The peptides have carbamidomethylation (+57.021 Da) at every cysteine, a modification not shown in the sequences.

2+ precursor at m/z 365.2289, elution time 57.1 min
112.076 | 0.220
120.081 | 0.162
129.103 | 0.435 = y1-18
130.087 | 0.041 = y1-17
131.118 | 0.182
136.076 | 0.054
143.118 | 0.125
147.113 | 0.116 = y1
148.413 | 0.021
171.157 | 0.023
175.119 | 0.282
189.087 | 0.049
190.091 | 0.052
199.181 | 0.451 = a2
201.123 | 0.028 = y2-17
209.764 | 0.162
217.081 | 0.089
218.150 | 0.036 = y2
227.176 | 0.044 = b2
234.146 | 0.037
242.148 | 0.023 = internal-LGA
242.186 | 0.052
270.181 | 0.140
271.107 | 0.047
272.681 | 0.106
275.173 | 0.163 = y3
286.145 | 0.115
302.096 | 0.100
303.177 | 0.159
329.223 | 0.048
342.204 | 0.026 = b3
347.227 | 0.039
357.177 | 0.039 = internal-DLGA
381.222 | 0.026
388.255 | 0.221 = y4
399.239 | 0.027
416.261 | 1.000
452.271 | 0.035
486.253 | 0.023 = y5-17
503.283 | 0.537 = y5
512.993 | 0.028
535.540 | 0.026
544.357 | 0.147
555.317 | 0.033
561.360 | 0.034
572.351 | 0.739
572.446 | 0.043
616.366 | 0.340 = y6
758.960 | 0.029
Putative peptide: LLDLGAK (prob. 99%)
PTMs: none
Elemental formula: C33H60N8O10
Calculated mass: 728.4432 Da
Precursor mass error: +0.0 ppm
Cleavages seen: 6 of 6
Neutral mass: 728.443 Da

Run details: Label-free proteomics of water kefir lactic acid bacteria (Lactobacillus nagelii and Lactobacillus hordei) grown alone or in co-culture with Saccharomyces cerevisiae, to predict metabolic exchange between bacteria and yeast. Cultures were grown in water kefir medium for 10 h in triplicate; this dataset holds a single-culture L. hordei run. Sample details: organism: Liquorilactobacillus hordei; strain: TMW 1.1822; material: whole culture cells; treatment: none (single culture); time: 10 hour; medium: water kefir medium. Proteins were proteolysed with trypsin. MS2 spectra: HCD, acquired on Q Exactive HF.